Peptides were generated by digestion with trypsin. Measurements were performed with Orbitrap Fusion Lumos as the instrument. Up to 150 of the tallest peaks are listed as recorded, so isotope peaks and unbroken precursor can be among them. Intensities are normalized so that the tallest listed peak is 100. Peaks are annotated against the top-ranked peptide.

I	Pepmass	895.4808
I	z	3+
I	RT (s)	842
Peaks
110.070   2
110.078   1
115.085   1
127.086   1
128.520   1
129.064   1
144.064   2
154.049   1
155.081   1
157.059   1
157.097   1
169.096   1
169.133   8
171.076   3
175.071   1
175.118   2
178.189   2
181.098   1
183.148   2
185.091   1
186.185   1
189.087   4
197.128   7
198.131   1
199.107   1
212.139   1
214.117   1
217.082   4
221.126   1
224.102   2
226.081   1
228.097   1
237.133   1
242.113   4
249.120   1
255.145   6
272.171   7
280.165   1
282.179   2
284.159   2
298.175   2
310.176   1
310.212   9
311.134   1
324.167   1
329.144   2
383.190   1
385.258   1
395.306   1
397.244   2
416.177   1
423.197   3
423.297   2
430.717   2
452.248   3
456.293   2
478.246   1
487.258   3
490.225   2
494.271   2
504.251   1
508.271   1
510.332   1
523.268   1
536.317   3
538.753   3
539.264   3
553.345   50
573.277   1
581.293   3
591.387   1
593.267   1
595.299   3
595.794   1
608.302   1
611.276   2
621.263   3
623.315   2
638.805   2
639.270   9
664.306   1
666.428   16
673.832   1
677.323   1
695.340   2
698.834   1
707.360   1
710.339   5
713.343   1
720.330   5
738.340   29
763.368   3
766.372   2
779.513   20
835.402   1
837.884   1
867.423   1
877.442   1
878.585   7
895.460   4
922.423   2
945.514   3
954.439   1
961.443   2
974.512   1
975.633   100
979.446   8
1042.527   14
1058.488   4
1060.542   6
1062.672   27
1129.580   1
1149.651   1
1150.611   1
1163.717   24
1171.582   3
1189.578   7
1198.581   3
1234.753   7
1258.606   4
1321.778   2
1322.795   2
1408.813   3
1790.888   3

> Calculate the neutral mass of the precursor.
With 1.00728 as the proton mass, (m/z − 1.00728) × 3 = 2683.421 Da.

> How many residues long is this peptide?
Length: 27 residues.

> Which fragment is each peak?
y9+ 975.63
y5+ 553.35
b7+ 738.34
y10+ 1062.67
y11+ 1163.72
y7+ 779.51
y6+ 666.43
internal PVL 310.21
b6+ 639.27
b10+ 979.45
internal VP-CO 169.13
y12+ 1234.75
b12+ 1189.58
y2+ 272.17
y8+ 878.59
internal VP 197.13
y2-NH3+ 255.15
b7-H2O+ 720.33
a2+ 189.09
b11-H2O+ 1058.49
b13-H2O+ 1258.61
internal PSG 242.11
b2+ 217.08
internal PSGPL 452.25
y14+ 1408.81
b11++ 538.75
b12-H2O+ 1171.58
b6-H2O+ 621.26
b12++ 595.30
y5-NH3+ 536.32
internal PTSH 423.20
internal SPVL 397.24
H immonium 110.07
internal PVLL 423.30
y13+ 1321.78
a6+ 611.28
internal LPA 282.18
internal VPS 284.16
internal PSG-H2O 224.10
internal PLS 298.18
b13++ 638.81
b10++ 490.23
y1+ 175.12
b9+ 922.42
y4+ 456.29
b10-H2O+ 961.44
b6-H2O++ 311.13
internal PLS-H2O 280.17
y3+ 385.26
internal PVLLPA 591.39
internal HV 237.13
internal GP 155.08
internal PA 169.10
b8+ 835.40
internal SHV 324.17
internal SS 175.07
internal PS 185.09
internal SS-H2O 157.06
internal TP 199.11
internal GP-CO 127.09
internal TP-H2O 181.10
internal VP M+1 198.13
internal PS-CO 157.10

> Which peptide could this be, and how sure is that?
DTPTSHVPSGPLSSSATSPVLLPALPR
Certainty: 99%

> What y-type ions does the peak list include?
y1, y2, y3, y4, y5, y6, y7, y8, y9, y10, y11, y12, y13 and y14.

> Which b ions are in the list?
b2, b6, b7, b8, b9, b10, b11, b12 and b13.

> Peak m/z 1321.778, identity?
The identity of the m/z 1321.778 peak is y13+: the last 13 residues (SATSPVLLPALPR), charge 1+.

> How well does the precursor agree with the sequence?
The calculated m/z is 895.4800, so the error is +0.9 ppm.